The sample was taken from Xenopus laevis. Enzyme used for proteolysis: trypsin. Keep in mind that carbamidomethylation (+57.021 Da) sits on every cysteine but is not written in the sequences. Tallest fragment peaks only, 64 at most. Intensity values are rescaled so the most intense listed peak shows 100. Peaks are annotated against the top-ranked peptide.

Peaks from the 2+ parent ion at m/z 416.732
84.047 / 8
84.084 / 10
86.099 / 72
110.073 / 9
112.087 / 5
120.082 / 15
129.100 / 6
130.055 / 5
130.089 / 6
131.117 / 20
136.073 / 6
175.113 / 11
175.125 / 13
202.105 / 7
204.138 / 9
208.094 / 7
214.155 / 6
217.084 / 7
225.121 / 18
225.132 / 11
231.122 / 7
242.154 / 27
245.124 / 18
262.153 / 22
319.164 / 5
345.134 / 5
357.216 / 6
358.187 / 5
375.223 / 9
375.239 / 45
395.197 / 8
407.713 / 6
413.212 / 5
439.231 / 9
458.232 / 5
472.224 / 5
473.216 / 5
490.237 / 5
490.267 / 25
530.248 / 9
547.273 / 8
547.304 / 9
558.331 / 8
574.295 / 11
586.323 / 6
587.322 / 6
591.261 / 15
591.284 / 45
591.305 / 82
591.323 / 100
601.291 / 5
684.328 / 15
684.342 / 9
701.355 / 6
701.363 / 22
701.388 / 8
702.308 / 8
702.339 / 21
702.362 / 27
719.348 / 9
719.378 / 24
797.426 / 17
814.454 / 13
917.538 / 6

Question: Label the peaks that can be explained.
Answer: 175.13 y1 +R, 262.15 y2 +S, 375.24 y3 +I, 490.27 y4 +D, 591.31 y5 +T, 719.38 y6 +Q, 242.15 b2 +LQ, 458.23 b4 +TD, 245.12 y2-NH3, 357.22 y3-H2O, 574.30 y5-NH3, 701.36 y6-H2O, 702.34 y6-NH3, 225.12 b2-NH3, 214.16 a2, 217.08 internal TD, 84.05 imm Q-NH3, 86.10 imm L/I, 112.09 imm R-NH3

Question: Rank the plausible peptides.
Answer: LQTDISR (confident, 99%)

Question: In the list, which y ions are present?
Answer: y1, y2, y3, y4, y5 and y6.

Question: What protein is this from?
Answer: Tetraspanin (cd63l.L, A0JPH8), residues 114 to 120.